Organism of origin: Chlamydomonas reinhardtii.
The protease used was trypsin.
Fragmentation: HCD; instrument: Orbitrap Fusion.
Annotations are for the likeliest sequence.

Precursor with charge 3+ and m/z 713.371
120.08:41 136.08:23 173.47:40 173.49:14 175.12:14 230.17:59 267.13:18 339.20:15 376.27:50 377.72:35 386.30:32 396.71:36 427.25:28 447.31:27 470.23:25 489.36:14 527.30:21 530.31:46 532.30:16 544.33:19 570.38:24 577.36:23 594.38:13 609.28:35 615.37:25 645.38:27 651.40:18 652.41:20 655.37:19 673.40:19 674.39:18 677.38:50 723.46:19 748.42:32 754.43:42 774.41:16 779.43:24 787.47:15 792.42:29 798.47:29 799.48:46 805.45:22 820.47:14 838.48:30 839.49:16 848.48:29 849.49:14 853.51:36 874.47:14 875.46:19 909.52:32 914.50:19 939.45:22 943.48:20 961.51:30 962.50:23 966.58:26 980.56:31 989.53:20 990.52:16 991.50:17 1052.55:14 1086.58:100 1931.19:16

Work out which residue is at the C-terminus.
Arginine, R.

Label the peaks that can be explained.
1086.58 (y10+), 230.17 (intact tag), 792.42 (b5+), 427.25 (b2-H2O+), 645.38 (b4+), 939.45 (b6+), 989.53 (y9+), 875.46 (b6-CH4SO+), 674.39 (y6+), 532.30 (b3+), 774.41 (b5-H2O+), 787.47 (y7+), 175.12 (y1+)

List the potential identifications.
(+229.16)-SQSLM(+15.99)M(+15.99)LPSDLALLSDR
Confidence: 99%